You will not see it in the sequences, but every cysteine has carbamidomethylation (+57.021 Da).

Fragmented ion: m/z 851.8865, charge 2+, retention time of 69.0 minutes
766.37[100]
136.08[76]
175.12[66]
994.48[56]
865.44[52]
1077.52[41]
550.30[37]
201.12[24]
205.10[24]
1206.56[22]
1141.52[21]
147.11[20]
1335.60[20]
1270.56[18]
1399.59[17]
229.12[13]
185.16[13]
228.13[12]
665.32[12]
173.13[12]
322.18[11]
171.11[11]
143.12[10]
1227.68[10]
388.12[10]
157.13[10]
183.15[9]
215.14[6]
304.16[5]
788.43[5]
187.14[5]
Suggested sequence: FGVEEM[Oxidation]EVTDEVFR [99%]
Molecular formula: C74H111N17O27S | Precursor error: +1.7 ppm | Matched intensity: 74% | Backbone bonds with an ion: 11 of 13 | Observed mass: 1701.758 Da
Labelled peaks:
m/z 766.37: y6+
m/z 175.12: y1+
m/z 994.48: y8+
m/z 865.44: y7+
m/z 1077.52: y9-CH4SO+
m/z 550.30: y4+
m/z 201.12: VT internal
m/z 205.10: b2+
m/z 1206.56: y10-CH4SO+
m/z 1141.52: y9+
m/z 1335.60: y11-CH4SO+
m/z 1270.56: y10+
m/z 1399.59: y11+
m/z 229.12: VE internal
m/z 665.32: y5+
m/z 173.13: VT-CO internal
m/z 322.18: y2+
m/z 304.16: b3+

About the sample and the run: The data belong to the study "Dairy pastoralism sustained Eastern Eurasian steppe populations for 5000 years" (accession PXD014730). Ancient dental calculus from individuals at archaeological sites in the Eastern Eurasian steppe was analysed by shotgun proteomics to detect dietary milk proteins. The aim was to date the onset of ruminant and horse dairying across about 5000 years. Conditions of this sample: organism: Homo sapiens (ancient); material: dental calculus; extract: demineralized, SP3 protein extraction. Proteins were subjected to digestion with trypsin. Instrument = Q Exactive.